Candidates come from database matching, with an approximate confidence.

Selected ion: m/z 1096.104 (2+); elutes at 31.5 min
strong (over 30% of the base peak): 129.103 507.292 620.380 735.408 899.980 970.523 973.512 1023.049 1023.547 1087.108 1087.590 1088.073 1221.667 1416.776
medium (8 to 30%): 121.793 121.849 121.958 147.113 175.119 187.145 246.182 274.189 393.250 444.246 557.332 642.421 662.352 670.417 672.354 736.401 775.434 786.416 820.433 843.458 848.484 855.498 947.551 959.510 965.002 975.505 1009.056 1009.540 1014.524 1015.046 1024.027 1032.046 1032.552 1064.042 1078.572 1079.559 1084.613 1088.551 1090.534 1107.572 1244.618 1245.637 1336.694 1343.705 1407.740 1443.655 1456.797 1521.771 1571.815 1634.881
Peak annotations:
* 147.113 = y_1 +K
* 246.182 = y_2 +V
* 393.250 = y_3 +F
* 507.292 = y_4 +N
* 620.380 = y_5 +I
* 735.408 = y_6 +D
* 848.484 = y_7 +I
* 947.551 = y_8 +V
* 1084.613 = y_9 +H
* 1221.667 = y_10 +H
* 1336.694 = y_11 +D
* 1407.740 = y_12 +A
* 1521.771 = y_13 +N
* 1634.881 = y_14 +L
* 975.505 = y_17++ +SDI
* 1032.046 = y_18++ +I
* 444.246 = b_4
* 557.332 = b_5 +I
* 670.417 = b_6 +L
* 855.498 = b_8 +NA
* 970.523 = b_9 +D
* 1107.572 = b_10 +H
* 1244.618 = b_11 +H
* 1343.705 = b_12 +V
* 672.354 = b_12++
* 1456.797 = b_13 +I
* 1571.815 = b_14 +D
* 786.416 = b_14++
* 899.980 = b_16++ +IN
* 973.512 = b_17++ +F
* 1023.049 = b_18++ +V
* 129.103 = y_1-H2O
* 1023.547 = y_18-NH3++
* 1090.534 = b_10-NH3
* 965.002 = b_17-NH3++
* 1014.524 = b_18-NH3++
* 642.421 = a_6
* 1087.108 = precursor-H2O++
* 1087.590 = precursor-NH3++
* 1032.552 = y_18++ M+1
Proposed peptide: KISDILNADHHVIDINFVK (prob. 99%)
Mods: none
Elemental formula: C99H159N27O29
Monoisotopic mass: 2190.1797 Da
Intensity explained: 70%
Cleavages seen: 17 of 18
Protein's organism: Methanococcus maripaludis
Neutral mass: 2190.193 Da
Residues whose order the peaks leave open: S3-D4

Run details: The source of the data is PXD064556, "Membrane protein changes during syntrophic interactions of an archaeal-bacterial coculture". Species listed for the study: Nitratidesulfovibrio vulgaris str. Hildenborough and Methanococcus maripaludis S2. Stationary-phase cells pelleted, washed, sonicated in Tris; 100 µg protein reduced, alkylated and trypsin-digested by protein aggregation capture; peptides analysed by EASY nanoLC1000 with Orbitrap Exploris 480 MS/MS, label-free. Sample details: treatment: monoculture; material: whole cells; medium: CCMA medium, anaerobic, 37 °C; time: stationary phase. Digestion enzyme: trypsin. Instrument and fragmentation method: Orbitrap Exploris 480, HCD.